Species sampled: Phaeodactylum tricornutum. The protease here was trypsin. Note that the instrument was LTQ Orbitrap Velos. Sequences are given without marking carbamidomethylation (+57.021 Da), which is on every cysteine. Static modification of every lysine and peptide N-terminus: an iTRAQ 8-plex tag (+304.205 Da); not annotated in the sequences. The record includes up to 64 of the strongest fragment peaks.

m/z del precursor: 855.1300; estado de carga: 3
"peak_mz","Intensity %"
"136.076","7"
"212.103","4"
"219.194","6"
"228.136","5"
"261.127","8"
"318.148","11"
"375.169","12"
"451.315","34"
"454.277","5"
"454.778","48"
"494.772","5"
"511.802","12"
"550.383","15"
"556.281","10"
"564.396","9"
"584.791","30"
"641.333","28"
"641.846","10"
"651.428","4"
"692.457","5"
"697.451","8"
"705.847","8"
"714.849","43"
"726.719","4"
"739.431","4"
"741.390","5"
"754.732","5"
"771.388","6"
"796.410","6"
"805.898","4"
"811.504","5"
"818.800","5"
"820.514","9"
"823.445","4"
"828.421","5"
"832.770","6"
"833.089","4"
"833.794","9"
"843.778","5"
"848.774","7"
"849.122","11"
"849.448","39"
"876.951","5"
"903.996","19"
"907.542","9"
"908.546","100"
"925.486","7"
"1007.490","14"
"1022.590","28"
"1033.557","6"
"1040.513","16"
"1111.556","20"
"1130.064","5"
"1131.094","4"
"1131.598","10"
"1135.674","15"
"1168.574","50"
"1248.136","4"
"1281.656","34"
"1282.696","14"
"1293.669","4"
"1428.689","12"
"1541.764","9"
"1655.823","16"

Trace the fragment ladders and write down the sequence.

The precursor ion (m/z 855.1300, charge 3+) has a neutral mass of 2562.368 Da.

Reading from the C-terminal end, the y series starts at water plus a proton (19.018):
y1 451.315: +432.297 = K(+304.21)
y2 550.383: +99.068 = V
y3 697.451: +147.068 = F
y4 811.504: +114.053 = N
y5 908.546: +97.042 = P
y6 1022.590: +114.044 = N
y7 1135.674: +113.084 = L/I
y8 1282.696: +147.022 = M(+15.99)
From the final y ion to the whole peptide (MH+): 1280.68 = residues not identified by this step

b ladder from the N-terminus, baseline proton = 1.007:
b 739.431: +738.424 = residues not identified by this step
b 925.486: +186.055 = possibly A + D, or E + G (order not shown)
b 1040.513: +115.027 = D
b 1111.556: +71.043 = A
b 1168.574: +57.018 = G
b 1281.656: +113.082 = L/I
b 1428.689: +147.033 = M(+15.99)
b 1541.764: +113.075 = L/I
b 1655.823: +114.059 = N

These steps get as far as <738.424><186.055>DAGLM(+15.99)LNPNFVK, leaving the gaps open. L = Leu or Ile.

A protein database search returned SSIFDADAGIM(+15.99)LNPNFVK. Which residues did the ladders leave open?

(+304.21)-SSIF accounts for the 738.424 gap (calc. 738.422).
DA accounts for the 186.055 gap (calc. 186.064).
Total: 2562.361 Da calculated, 2562.368 Da from the precursor.

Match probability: 0.99
Ion assignments:
451.315: y1
550.383: y2
697.451: y3
811.504: y4
908.546: y5
454.778: y5++
1022.590: y6
511.802: y6++
1135.674: y7
1282.696: y8
739.431: b4
925.486: b6
1040.513: b7
1111.556: b8
1168.574: b9
1281.656: b10
1428.689: b11
1541.764: b12
1655.823: b13
833.794: precursor-CH4SO+++
849.122: precursor-H2O+++
849.448: precursor-NH3+++
212.103: internal NP
261.127: internal IM(+15.99)
318.148: internal GIM(+15.99)
375.169: internal M(+15.99)LN